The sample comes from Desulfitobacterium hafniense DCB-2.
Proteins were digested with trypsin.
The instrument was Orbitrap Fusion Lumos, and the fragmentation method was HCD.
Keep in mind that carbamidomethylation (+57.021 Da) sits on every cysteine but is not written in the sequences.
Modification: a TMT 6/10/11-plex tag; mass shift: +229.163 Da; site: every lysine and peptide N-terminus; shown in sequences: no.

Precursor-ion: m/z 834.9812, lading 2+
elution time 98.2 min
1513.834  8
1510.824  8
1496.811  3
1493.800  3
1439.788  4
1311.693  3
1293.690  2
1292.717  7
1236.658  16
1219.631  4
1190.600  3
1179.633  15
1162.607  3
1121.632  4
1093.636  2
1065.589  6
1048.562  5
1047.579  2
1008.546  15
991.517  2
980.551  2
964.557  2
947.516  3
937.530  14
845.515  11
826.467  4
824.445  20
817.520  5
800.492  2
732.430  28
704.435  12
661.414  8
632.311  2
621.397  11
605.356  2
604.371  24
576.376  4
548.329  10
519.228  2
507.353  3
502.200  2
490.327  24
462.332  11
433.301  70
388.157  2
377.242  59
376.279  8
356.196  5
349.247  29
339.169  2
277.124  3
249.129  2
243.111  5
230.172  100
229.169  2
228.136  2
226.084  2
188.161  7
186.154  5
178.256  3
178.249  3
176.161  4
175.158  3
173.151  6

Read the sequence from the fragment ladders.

The neutral mass is 1667.948 Da for the 2+ precursor at m/z 834.9812.

y ladder as read from the C-terminus, with water plus a proton (19.018) as the base:
y1 376.279: +357.261 = K(+229.16)
y2 433.301: +57.022 = G
y3 548.329: +115.028 = D
y4 661.414: +113.085 = L/I
y5 824.445: +163.031 = M(+31.99)
y6 937.530: +113.085 = L/I
y7 1065.589: +128.059 = Q
y8 1179.633: +114.044 = N
y9 1292.717: +113.084 = L/I
MH+ - last y ion: 376.24 = F with the terminal +229.16

Here is the b series, read from the N-terminus and starting from a proton (1.007):
b1 377.242: +376.235 = F with the terminal +229.16
b2 490.327: +113.085 = L/I
b3 604.371: +114.044 = N
b4 732.430: +128.059 = Q
b5 845.515: +113.085 = L/I
b6 1008.546: +163.031 = M(+31.99)
b7 1121.632: +113.086 = L/I
b8 1236.658: +115.026 = D
b9 1293.690: +57.032 = G
From the end of the b ladder to the whole peptide (MH+, less water): 357.25 = K(+229.16)

The peptide FINQIM[+31.9898]LDGK is the match, with a theoretical mass of 1667.932 Da. Telling L from I takes more than these masses.

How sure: 0.90
Matched peaks: 376.279 is y1; 433.301 is y2; 548.329 is y3; 661.414 is y4; 824.445 is y5; 937.530 is y6; 1065.589 is y7; 1179.633 is y8; 1292.717 is y9; 377.242 is b1; 490.327 is b2; 604.371 is b3; 732.430 is b4; 845.515 is b5; 1008.546 is b6; 1121.632 is b7; 1236.658 is b8; 1293.690 is b9; 1047.579 is y7-H2O; 1048.562 is y7-NH3; 1162.607 is y8-NH3; 991.517 is b6-NH3; 1219.631 is b8-NH3; 349.247 is a1; 462.332 is a2; 576.376 is a3; 704.435 is a4; 817.520 is a5; 980.551 is a6; 1093.636 is a7; 826.467 is p-NH3²⁺; 228.136 is int(IN); 243.111 is int(NQ); 249.129 is int(IM[+31.9898]-CO); 277.124 is int(IM[+31.9898]); 356.196 is int(INQ); 519.228 is int(NQIM[+31.9898]); 230.172 is whole tag